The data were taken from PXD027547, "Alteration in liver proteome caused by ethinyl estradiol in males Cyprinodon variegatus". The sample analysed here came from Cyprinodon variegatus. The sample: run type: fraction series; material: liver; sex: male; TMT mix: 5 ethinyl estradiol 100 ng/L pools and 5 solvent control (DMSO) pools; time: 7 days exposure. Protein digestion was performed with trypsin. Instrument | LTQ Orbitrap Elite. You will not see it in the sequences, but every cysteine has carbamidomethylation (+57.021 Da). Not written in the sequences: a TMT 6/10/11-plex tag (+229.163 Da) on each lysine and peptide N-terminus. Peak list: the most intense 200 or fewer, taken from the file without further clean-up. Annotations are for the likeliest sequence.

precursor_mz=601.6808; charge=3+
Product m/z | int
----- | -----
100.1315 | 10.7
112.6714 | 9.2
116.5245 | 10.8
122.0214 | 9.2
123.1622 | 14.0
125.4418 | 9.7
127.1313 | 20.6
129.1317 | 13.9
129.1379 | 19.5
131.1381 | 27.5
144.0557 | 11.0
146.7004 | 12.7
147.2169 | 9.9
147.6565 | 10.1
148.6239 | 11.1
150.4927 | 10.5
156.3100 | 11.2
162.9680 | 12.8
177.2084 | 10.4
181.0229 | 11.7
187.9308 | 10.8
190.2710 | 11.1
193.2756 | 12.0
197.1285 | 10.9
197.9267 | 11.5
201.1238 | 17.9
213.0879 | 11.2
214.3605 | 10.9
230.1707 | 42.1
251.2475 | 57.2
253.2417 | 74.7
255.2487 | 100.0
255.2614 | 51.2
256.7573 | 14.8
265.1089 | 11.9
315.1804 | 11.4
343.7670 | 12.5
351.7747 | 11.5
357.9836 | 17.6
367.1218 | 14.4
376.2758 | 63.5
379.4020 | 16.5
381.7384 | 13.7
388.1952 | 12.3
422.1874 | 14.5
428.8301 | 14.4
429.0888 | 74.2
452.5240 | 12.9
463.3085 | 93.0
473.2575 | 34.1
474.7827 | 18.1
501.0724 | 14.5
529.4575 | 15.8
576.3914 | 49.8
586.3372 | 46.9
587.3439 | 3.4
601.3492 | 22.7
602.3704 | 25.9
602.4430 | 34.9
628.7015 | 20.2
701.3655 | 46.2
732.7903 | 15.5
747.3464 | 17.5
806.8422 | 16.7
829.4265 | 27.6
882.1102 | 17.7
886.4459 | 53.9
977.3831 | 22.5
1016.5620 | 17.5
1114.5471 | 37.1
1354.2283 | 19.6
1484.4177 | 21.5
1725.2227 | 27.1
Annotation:
376.28,y1 +K
463.31,y2 +S
576.39,y3 +I
473.26,b2 +QD
586.34,b3 +L
701.37,b4 +D
829.43,b5 +Q
886.45,b6 +G
1114.55,b8 +LD
230.17,tag ion
127.13,tag reporter
129.13,tag reporter
129.14,tag reporter
131.14,tag reporter
587.34,b3 isotope
Matches:
1. QDLDQGLDLISK (99%)
Mods: only the fixed ones; Chemical formula: C73[13C]8H137N17[15N]2O26; Theoretical neutral mass: 1802.0191 Da; Mass error: +0.8 ppm; Organism: Cyprinodon variegatus; Measured neutral mass: 1802.021 Da